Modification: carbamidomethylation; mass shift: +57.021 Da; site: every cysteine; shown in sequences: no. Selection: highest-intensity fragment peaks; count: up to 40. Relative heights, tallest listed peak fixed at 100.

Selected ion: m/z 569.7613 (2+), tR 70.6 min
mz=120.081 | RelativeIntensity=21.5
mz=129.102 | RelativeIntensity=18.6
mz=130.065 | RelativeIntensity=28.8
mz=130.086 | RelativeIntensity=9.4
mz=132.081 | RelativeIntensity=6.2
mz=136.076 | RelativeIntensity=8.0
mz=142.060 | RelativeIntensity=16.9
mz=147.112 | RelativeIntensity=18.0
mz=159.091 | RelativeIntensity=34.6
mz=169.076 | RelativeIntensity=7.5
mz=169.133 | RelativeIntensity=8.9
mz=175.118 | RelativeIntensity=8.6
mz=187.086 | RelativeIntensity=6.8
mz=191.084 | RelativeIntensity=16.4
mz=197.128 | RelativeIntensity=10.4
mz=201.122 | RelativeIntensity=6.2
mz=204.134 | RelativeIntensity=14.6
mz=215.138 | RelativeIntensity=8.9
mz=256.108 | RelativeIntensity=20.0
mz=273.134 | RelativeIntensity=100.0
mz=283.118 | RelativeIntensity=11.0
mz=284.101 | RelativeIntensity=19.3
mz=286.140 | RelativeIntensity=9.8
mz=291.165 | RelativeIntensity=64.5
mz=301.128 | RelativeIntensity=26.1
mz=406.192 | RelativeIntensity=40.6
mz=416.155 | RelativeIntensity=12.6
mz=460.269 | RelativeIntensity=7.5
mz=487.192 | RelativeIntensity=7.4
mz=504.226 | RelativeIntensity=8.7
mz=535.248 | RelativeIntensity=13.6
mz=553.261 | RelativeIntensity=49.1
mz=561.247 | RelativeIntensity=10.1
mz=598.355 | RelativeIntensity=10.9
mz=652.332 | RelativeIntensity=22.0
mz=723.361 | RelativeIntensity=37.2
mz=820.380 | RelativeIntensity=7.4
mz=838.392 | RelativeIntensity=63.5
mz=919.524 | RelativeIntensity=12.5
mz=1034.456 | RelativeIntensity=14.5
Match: NWDAVFN(+0.98)SGK (confident)
Modified residues: deamidation on N7
Theoretical neutral mass: 1137.5091 Da
Precursor mass error: -0.9 ppm
Backbone bonds with an ion: 8 of 9
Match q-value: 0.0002
Order not fixed by the main ion series: N1-W2
Peak identities:
- imm F, 120.081
- y(1)-H2O, 129.102
- y(1)-NH3, 130.086
- y(1), 147.112
- imm W, 159.091
- y(2), 204.134
- a(2), 273.134
- b(2)-H2O, 283.118
- b(2)-NH3, 284.101
- int(DAV), 286.140
- y(3), 291.165
- b(2), 301.128
- y(4), 406.192
- b(3), 416.155
- b(4), 487.192
- y(9)-NH3++, 504.226
- y(5)-H2O, 535.248
- y(5), 553.261
- precursor-NH3++, 561.247
- y(6), 652.332
- y(7), 723.361
- y(8)-H2O, 820.380
- y(8), 838.392

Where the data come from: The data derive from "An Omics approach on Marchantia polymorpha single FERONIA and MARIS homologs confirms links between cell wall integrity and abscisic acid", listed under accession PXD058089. The sample material stems from Marchantia polymorpha. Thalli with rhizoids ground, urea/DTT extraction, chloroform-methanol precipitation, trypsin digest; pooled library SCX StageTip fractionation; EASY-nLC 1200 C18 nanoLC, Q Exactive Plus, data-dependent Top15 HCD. Experimental condition: run type: fraction series; material: thallus with rhizoids; pooled conditions: Tak-1, Tak-2, Mpfer-1, Mpmri-1; extract: strong cation exchange fractionation; fraction: SCX fraction 6. Digestion was done with trypsin. These are HCD spectra acquired on Q Exactive Plus.